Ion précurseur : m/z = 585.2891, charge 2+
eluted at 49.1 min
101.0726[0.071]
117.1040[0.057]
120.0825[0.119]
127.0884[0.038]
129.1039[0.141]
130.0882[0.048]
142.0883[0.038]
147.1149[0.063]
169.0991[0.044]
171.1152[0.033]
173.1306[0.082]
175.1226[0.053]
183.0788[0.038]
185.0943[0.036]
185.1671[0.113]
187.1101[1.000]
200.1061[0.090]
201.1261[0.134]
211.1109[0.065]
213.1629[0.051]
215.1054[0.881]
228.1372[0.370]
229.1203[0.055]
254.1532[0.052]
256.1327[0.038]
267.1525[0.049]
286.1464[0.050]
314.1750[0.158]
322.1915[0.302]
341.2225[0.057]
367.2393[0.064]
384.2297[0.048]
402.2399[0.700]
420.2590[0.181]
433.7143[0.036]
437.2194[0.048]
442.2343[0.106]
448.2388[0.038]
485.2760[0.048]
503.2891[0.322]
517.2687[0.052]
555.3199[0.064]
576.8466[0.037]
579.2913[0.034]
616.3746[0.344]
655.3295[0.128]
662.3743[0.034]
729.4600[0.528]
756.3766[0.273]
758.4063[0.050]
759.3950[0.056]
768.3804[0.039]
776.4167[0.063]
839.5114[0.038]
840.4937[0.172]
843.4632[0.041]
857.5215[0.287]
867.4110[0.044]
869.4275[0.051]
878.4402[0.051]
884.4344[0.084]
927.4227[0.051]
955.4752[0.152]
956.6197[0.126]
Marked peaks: y1 at 175.1226, y2 at 322.1915, y3 at 437.2194, y5 at 655.3295, y6 at 756.3766, y7 at 884.4344, y8 at 955.4752, b2 at 215.1054, b3 at 286.1464, y7-NH3 at 867.4110, y7-H2O++ at 433.7143, a2 at 187.1101, immonium Q at 101.0726, immonium F at 120.0825
Peptide call: DVAQTAFDFR - near certain
Modified residues: none
Calculated mass: 1168.5513 Da
Intensity explained: 37%
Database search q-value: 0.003
Measured neutral mass: 1168.564 Da
Likely co-fragmented peptide: DVVQLITPGTK [z=2] - y1 at 147.1149, b3 at 314.1750, y4 at 402.2399, b4 at 442.2343, y5 at 503.2891, b5 at 555.3199, y6 at 616.3746, y7 at 729.4600, y8 at 857.5215

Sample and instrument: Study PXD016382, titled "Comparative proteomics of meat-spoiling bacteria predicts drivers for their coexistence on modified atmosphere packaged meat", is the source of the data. Experimental condition: material: bacterial cells; medium: meat simulation medium; time: exponential growth phase. enzyme=trypsin. Fragment spectra were generated by HCD and measured on Q Exactive HF-X.